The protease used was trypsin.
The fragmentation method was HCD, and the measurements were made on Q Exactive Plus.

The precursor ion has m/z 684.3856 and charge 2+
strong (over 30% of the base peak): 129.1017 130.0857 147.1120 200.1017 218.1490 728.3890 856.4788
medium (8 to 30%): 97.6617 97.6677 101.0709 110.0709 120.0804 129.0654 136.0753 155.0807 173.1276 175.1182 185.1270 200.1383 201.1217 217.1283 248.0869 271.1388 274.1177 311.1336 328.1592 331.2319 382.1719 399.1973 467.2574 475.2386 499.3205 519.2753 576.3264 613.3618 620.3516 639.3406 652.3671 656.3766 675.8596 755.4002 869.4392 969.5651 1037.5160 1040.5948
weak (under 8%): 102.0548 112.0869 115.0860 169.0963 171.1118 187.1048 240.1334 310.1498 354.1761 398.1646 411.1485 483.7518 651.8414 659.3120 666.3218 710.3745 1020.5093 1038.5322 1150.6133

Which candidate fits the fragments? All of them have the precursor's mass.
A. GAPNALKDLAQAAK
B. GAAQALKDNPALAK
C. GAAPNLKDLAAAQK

Final answer: B, GAAQALKDNPALAK. Matched b and y ions stand at 6 for A, 18 for B and 5 for C.

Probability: 99%
Annotation:
a2: 101.0709
b2: 129.0654
y1-H2O: 129.1017
y1-NH3: 130.0857
y1: 147.1120
PA internal: 169.0963
AL internal: 185.1270
b3: 200.1017
y2-H2O: 200.1383
y2-NH3: 201.1217
y2: 218.1490
AAQ internal: 271.1388
b4-H2O: 310.1498
b4-NH3: 311.1336
b4: 328.1592
y3: 331.2319
b5-NH3: 382.1719
DNPA internal: 398.1646
b5: 399.1973
b10-NH3^2: 475.2386
b10^2: 483.7518
y5: 499.3205
y11-NH3^2: 576.3264
y6: 613.3618
y12^2: 620.3516
y7-H2O: 710.3745
y7: 728.3890
b8: 755.4002
y8: 856.4788
b9: 869.4392
y9: 969.5651
b11-NH3: 1020.5093
y10: 1040.5948
b12: 1150.6133